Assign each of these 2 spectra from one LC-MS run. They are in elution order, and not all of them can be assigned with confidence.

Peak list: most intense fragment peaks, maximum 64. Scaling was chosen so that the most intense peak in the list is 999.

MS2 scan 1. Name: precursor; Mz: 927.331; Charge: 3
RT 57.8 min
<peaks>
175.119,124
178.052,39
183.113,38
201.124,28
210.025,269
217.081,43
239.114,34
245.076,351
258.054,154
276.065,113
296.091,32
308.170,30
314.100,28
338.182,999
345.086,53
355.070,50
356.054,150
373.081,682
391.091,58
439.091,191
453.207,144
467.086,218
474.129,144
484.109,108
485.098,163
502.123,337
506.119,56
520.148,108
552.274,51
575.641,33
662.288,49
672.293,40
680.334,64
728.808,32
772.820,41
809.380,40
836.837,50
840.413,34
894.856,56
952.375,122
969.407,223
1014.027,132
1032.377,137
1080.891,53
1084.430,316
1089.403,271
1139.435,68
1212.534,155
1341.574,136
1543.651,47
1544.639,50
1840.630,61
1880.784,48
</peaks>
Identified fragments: nothing assigned
Potential peptides: no peptide assigned

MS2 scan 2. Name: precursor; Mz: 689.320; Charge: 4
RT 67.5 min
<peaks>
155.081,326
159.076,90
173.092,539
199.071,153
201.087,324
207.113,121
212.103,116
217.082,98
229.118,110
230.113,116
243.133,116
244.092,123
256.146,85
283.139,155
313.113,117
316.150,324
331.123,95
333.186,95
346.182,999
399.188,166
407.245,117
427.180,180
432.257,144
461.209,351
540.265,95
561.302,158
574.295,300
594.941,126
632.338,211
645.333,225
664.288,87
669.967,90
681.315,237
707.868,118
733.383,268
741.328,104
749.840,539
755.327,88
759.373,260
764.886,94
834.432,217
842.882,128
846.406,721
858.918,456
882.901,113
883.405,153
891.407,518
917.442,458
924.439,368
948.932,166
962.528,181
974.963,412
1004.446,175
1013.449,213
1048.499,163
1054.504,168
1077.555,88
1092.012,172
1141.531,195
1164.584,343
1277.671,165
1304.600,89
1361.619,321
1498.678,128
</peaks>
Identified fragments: nothing assigned
Potential peptides: no reliable match

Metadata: The biological material was derived from Salmo salar. The digestion used trypsin. Which instrument? Q Exactive.